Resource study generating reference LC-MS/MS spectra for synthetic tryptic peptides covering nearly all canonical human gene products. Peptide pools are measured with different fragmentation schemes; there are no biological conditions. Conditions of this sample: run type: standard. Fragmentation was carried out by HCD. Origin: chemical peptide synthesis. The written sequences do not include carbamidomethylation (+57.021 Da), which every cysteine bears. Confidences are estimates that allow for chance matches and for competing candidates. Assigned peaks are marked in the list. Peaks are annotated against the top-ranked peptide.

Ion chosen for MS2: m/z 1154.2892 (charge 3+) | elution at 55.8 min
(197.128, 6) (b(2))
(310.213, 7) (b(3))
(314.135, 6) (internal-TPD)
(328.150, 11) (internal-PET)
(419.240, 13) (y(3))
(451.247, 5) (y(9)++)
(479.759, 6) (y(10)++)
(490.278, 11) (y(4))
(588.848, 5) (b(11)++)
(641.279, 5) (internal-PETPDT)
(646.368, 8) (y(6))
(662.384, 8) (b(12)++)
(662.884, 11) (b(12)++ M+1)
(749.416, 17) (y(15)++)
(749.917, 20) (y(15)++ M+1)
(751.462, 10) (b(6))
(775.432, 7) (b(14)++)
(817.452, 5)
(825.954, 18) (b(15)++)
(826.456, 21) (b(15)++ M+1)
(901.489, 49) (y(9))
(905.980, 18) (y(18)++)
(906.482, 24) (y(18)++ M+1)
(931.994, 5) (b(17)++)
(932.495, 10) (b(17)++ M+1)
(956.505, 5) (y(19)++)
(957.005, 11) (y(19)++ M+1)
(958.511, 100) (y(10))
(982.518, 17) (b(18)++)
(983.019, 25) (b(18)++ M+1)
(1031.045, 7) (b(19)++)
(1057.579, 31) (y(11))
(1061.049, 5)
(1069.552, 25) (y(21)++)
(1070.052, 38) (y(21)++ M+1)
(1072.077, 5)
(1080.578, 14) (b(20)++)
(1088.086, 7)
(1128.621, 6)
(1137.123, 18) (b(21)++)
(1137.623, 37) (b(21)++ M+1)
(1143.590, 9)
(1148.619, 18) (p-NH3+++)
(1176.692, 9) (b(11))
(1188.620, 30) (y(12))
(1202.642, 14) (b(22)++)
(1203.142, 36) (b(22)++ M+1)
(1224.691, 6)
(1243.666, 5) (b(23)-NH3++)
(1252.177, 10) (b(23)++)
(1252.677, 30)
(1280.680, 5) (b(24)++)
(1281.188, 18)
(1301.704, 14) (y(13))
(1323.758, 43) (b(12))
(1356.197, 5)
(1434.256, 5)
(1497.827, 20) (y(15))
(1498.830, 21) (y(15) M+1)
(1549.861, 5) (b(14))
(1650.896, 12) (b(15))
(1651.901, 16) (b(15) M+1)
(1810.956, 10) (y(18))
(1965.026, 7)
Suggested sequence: VPLWVRPGSLAFPETPDTPVIMVGPGTGVAPFR, probability 99%
Formula: C162H250N40O42S | Theoretical neutral mass: 3459.8377 Da | Mass error: +2.3 ppm | Backbone bonds with an ion: 18 of 32 | Observed mass: 3459.846 Da | Residues the ladder does not order: V1-P2, W4-R6, P7-A11, P13-E14, P16-D17, P25-T27, G28-V29, P31-R33